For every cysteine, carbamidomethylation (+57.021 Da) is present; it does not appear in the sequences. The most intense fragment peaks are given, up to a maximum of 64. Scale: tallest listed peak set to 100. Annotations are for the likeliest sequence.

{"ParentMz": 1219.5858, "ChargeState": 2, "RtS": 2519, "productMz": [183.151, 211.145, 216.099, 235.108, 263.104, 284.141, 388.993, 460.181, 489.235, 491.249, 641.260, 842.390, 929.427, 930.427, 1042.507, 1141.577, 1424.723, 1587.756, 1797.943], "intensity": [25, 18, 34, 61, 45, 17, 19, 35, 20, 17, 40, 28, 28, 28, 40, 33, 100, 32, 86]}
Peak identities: y4 491.249; y7 842.390; y8 929.427; y9 1042.507; y10 1141.577; y12 1424.723; y13 1587.756; y15 1797.943; b2 263.104; b5 641.260; b4-H2O 460.181; a2 235.108; internal PI-CO 183.151; internal PI 211.145; internal SQ 216.099; internal PW 284.141; y8 13C 930.427
Rank 1: DFSQYPIYPWVISSYTTNEK
Assignment confidence: 90%
Mods: none
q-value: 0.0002
Observed mass: 2437.157 Da
Residues the ladder does not order: D1-F2, S3-Y5, P6-I7, P9-W10, S14-T16, T17-K20

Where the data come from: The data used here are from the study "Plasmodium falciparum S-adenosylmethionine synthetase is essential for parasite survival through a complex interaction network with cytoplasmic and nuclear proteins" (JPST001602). Recorded for this sample: organism: Plasmodium falciparum; strain: NF54; extract: streptavidin pull-down of biotinylated proteins; method: nanoLC-MS/MS Orbitrap Exploris 480 DDA positive mode. The digest was prepared with trypsin. Acquired with HCD fragmentation.